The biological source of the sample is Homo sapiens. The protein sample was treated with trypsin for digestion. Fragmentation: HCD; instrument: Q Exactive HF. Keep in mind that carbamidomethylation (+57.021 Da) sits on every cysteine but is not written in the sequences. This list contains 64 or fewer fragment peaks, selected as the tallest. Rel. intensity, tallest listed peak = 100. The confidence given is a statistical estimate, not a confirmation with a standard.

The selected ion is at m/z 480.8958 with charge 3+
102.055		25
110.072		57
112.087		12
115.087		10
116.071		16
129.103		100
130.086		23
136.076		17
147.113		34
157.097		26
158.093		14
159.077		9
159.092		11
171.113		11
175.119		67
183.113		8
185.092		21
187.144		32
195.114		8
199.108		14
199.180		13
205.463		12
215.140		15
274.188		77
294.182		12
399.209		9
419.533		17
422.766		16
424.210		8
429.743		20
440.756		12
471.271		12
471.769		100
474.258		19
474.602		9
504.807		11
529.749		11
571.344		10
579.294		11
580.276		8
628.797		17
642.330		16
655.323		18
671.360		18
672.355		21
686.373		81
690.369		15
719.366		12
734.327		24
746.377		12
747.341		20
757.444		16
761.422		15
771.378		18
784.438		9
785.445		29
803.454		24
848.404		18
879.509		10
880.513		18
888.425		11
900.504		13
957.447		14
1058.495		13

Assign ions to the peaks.
175.119 is y(1), 399.209 is y(3), 642.330 is y(6), 771.378 is y(7), 957.447 is y(9), 1058.495 is y(10), 529.749 is y(10) 2+, 580.276 is y(11) 2+, 628.797 is y(12) 2+, 419.533 is y(12) 3+, 185.092 is b(2), 158.093 is y(1)-NH3, 157.097 is a(2), 102.055 is imm E, 110.072 is imm H, 112.087 is imm R-NH3

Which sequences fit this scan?
PSPTTGEEGSVHSR
Confidence: confident, 99%